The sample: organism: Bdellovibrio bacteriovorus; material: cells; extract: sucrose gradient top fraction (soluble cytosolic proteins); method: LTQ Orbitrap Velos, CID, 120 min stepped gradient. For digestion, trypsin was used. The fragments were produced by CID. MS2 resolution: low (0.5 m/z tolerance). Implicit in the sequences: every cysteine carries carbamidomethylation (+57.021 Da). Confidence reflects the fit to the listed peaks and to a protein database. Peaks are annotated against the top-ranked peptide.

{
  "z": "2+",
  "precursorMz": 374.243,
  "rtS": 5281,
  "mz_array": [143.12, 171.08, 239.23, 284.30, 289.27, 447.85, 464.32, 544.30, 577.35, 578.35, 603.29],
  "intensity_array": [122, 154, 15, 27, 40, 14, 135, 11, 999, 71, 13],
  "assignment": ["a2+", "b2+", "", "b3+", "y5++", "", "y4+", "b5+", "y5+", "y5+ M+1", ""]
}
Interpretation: AVLFLGK
Assignment confidence: 98%
Could also be: -
Modified residues: none | Formula: C37H62N8O8 | Explained intensity: 97% | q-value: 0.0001 | Measured neutral mass: 746.471 Da | Residues the ladder does not order: A1-V2, F4-L5, G6-K7